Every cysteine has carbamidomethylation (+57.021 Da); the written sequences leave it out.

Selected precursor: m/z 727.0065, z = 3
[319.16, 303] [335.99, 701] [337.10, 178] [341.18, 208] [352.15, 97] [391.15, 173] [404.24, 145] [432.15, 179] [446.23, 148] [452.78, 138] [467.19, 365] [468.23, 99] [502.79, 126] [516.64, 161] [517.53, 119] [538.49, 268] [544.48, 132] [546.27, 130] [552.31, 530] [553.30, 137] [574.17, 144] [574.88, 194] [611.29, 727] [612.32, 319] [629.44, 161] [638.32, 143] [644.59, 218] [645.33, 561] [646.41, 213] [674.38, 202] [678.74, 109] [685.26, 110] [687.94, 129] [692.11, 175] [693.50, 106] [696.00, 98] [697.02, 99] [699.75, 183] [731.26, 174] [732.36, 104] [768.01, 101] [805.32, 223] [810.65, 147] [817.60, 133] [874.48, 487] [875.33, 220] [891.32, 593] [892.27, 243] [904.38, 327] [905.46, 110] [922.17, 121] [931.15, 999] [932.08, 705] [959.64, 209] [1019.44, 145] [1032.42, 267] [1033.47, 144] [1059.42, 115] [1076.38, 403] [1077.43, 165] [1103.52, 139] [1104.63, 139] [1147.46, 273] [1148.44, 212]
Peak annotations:
- 319.16: y3
- 432.15: y4
- 446.23: y8^2+
- 452.78: b7^2+
- 546.27: b4
- 552.31: b9^2+
- 574.17: y11^2+
- 638.32: y12^2+
- 645.33: b5
- 646.41: b5 isotope
- 674.38: y6
- 687.94: y13^2+
- 731.26: y7
- 732.36: y7 isotope
- 768.01: y14^2+
- 805.32: b6
- 810.65: b14^2+
- 817.60: y15^2+
- 874.48: b15^2+
- 891.32: y8
- 892.27: y8 isotope
- 904.38: b7
- 905.46: b7 isotope
- 931.15: b16^2+
- 959.64: b17^2+
- 1019.44: y9
- 1032.42: b8
- 1033.47: b8 isotope
- 1059.42: y10-NH3
- 1076.38: y10
- 1077.43: y10 isotope
- 1103.52: b9
- 1147.46: y11
- 1148.44: y11 isotope
Peptide: M[+15.9949]REIVCVQAGQCGNQIGS[+27.9949]K
Posterior probability: 0.90
Modified residues: oxidation on M1 and formylation on S18
Elemental formula: C86H147N29O31S3
Calculated mass: 2177.9980 Da
Precursor mass error: -0.1 ppm
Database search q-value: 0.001
Precursor neutral mass: 2177.998 Da
Order not shown by the fragments: M1-I4, S18-K19

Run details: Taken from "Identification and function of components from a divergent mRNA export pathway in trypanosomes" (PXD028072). organism=Trypanosoma cruzi Dm28c. The sample: strain: Dm28c; treatment: pull-down bait TcSub2. The protease used was trypsin. The instrument in this experiment was LTQ Orbitrap XL ETD. Fragment m/z values are accurate only to about 0.5.